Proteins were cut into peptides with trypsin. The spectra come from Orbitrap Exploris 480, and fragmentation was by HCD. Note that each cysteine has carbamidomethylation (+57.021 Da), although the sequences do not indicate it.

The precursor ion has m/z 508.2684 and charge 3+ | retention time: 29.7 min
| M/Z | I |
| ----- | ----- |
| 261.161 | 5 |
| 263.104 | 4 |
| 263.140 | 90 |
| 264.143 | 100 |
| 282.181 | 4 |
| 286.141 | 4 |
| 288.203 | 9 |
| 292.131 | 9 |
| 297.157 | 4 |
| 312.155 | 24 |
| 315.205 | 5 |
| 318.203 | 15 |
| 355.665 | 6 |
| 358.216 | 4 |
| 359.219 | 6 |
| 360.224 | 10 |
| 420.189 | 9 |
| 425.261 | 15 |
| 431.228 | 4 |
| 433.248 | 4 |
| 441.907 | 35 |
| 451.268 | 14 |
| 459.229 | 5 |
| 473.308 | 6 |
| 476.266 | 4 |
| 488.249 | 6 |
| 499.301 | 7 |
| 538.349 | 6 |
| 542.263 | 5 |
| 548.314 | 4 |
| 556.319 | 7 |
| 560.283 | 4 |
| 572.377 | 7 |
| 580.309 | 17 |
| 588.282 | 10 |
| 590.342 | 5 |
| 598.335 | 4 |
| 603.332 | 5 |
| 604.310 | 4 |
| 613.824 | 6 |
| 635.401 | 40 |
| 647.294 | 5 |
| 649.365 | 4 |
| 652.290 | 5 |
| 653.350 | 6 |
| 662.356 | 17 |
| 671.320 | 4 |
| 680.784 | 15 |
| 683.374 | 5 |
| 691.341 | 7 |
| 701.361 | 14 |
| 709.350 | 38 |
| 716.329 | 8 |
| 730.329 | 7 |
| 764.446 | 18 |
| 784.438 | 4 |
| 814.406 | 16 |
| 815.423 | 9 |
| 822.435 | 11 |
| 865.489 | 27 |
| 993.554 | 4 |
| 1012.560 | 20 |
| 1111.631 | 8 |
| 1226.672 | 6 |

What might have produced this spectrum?
YQQPALIEEYIR [very strong]

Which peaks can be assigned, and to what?
288.203 [y2], 292.131 [b2], 420.189 [b3], 451.268 [y3], 560.283 [a5], 580.309 [y4], 588.282 [b5], 691.341 [y5-H2O], 701.361 [b6], 709.350 [y5], 822.435 [y6]

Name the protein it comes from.
D-alanine-D-alanine ligase family protein (MXAN_4097, Q1D4Z8), residues 527 to 538.